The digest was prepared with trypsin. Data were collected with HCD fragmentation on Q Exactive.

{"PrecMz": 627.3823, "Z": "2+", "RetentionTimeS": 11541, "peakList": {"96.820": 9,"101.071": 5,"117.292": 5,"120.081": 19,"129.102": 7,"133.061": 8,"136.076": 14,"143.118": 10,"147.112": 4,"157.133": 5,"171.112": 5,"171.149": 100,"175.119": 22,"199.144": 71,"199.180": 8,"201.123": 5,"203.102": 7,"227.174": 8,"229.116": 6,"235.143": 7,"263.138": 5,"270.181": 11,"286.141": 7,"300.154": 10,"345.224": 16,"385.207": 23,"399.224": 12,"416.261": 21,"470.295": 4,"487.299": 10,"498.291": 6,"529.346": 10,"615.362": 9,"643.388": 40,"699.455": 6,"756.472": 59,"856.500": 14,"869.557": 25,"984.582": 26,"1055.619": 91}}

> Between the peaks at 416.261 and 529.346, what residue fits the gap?
The spacing of 113.085 matches leucine or isoleucine (L/I), whose residue mass is 113.084.

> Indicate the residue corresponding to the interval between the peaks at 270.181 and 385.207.
The interval measures 115.026 and matches aspartate (D), residue mass 115.027.

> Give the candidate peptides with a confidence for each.
VVADILNIAGIR
Probability: 0.99
Alternatives: none

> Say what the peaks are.
VA-CO internal = 143.118 | VA internal = 171.112 | a2 = 171.149 | y1 = 175.119 | b2 = 199.144 | IL-CO internal = 199.180 | DI-CO internal = 201.123 | IL internal = 227.174 | DI internal = 229.116 | b3 = 270.181 | VAD internal = 286.141 | ADI internal = 300.154 | y3 = 345.224 | b4 = 385.207 | VADI internal = 399.224 | y4 = 416.261 | a5 = 470.295 | b5 = 498.291 | y5 = 529.346 | y6 = 643.388 | y7 = 756.472 | y8 = 869.557 | y9 = 984.582 | y10 = 1055.619

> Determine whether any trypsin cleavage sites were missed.
The peptide contains none.

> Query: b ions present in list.
b2, b3, b4 and b5.

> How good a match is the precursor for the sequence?
Referenced to the computed m/z of 627.3824, the error is -0.2 ppm.

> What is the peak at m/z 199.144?
m/z 199.144, ion b2, the first 2 residues (VV), charge 1+.